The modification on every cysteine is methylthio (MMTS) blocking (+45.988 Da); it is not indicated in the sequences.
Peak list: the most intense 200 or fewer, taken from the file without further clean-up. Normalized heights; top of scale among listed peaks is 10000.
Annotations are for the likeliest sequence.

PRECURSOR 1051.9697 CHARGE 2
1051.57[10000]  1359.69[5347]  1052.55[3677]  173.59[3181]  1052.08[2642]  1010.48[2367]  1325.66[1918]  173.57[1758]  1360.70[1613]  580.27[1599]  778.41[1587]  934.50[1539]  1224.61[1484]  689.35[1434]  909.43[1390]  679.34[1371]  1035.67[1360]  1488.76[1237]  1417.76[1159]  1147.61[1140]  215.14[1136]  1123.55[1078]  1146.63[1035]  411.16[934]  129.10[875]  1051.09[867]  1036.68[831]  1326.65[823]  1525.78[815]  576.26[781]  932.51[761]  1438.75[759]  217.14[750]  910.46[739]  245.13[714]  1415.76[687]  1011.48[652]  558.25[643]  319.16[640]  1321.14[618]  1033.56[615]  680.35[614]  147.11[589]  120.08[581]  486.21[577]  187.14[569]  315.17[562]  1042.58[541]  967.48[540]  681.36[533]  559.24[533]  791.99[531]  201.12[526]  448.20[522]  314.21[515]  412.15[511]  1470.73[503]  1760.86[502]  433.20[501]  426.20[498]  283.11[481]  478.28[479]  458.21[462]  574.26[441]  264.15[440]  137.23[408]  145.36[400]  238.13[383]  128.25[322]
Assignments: 129.10 y1-18, 147.11 y1, 283.11 b3-18, 319.16 y3, 411.16 b4-18, 412.15 b4-17, 448.20 y4, 558.25 y5-18, 559.24 y5-17, 576.26 y5, 689.35 y6, 909.43 y8, 1010.48 y9, 1011.48 y9 isotope, 1123.55 y10, 1224.61 y11, 1325.66 y12, 1326.65 y12 isotope, 1438.75 y13, 1525.78 y14
Peptide call: ENGQCSLTTITGYLQEDGK
Est. probability: 0.99
Alternative assignments: none close
Mods: only the fixed ones; Molecular formula: C86H139N23O34S2; Theoretical neutral mass: 2101.9296 Da; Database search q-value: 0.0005; Peptide ends: one end was not made by the enzyme

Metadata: The sample derives from Mus musculus. Experimental condition: material: lacrimal gland; strain: BALB/c; health: healthy control; time: 38 weeks of age; extract: urea lysate, S-Trap tryptic digest. Enzyme: trypsin. Spectra were acquired by HCD fragmentation; the instrument was Orbitrap Fusion ETD.